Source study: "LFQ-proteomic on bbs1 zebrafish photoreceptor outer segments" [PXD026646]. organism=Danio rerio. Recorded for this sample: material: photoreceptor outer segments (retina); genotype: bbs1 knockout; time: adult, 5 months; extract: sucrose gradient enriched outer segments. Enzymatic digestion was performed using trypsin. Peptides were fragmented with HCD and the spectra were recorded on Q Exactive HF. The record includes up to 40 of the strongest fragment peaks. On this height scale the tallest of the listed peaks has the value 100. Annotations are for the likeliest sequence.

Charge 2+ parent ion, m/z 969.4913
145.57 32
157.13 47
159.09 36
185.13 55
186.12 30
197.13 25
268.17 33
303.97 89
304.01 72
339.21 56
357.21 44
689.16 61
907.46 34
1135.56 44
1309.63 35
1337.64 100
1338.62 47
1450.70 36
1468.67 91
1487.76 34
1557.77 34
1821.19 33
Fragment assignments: 157.13 [a2], 185.13 [b2], 339.21 [b4-H2O], 357.21 [b4], 907.46 [y7], 1135.56 [y9], 1337.64 [y11], 1468.67 [y12], 1557.77 [b14]
Proposed sequence: AIATLMSDEVFHEIAYK (high)
Mods: none
Molecular formula: C88H136N20O27S
Mass error: +3.9 ppm
Share of listed intensity explained: 47%
Bond coverage: 7 of 16
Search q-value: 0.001
Source protein: Solute carrier family 4 member 4a isoform X1 (slc4a4a, A0AC58JKC2)
Position in protein: 414-430
Taxon: Danio rerio